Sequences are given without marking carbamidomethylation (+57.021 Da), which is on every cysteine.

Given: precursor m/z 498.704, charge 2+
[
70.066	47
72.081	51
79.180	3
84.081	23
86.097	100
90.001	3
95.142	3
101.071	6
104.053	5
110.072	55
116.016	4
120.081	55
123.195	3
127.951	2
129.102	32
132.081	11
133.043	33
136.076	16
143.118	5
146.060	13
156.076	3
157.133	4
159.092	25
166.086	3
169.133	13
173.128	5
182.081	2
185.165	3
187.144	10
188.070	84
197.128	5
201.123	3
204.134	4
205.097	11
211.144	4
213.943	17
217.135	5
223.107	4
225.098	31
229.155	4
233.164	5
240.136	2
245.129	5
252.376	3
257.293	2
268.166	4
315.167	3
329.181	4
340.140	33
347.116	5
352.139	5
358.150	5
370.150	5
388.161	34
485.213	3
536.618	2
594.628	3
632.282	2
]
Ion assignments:
m/z 205.097: y_1 +W
m/z 225.098: b_2 +HS
m/z 388.161: b_3 +Y
m/z 485.213: b_4 +P
m/z 632.282: b_5 +F
m/z 347.116: y_2-H2O
m/z 370.150: b_3-H2O
m/z 70.066: P immonium
m/z 110.072: H immonium
m/z 120.081: F immonium
m/z 133.043: C(cam) immonium
m/z 136.076: Y immonium
m/z 159.092: W immonium
Top candidate: HSYPFCW
Conf.: fair
Precursor neutral mass: 995.393 Da

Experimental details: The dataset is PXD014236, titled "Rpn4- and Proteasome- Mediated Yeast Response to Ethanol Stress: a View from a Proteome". Sample origin: Saccharomyces cerevisiae. The sample: medium: YPD. The digestion used trypsin. Data acquired on Q Exactive HF.